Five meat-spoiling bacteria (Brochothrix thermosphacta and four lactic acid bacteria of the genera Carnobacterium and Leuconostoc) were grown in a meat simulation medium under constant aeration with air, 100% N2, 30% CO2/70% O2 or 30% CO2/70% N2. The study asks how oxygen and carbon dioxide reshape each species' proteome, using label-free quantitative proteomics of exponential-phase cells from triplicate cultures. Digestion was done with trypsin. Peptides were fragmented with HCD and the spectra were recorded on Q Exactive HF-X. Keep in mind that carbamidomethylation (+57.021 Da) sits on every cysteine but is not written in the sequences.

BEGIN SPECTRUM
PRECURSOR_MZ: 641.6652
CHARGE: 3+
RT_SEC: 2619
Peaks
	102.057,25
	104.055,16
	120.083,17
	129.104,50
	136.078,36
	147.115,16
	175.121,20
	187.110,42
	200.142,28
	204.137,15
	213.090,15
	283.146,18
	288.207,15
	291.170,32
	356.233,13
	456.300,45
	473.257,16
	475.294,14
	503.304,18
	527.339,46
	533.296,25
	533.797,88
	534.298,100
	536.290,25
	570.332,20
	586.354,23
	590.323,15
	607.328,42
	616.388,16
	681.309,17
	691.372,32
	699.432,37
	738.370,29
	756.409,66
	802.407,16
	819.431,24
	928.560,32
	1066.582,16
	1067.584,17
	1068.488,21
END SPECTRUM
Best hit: HGEIVAMTGDGVNDAPALR
Assignment confidence: 90%
Modified residues: none | Backbone bonds with an ion: 9 of 18 | Neutral mass: 1921.974 Da
Fragment matches: y1 175.121, y2 288.207, y4 456.300, y5 527.339, y7 756.409, b5 536.290, b6 607.328, b7 738.370, b11 1068.488, imm(E) 102.057, imm(M) 104.055
Likely co-fragmented peptide: KMNVLLM(ox)EEQTDALSGK, charge 3, m/z 641.66; its peaks: y1 147.115, y2 204.137, y3 291.170, b4 473.257, y5 475.294, y6 590.323, y7 691.372, b6 699.432, y8 819.431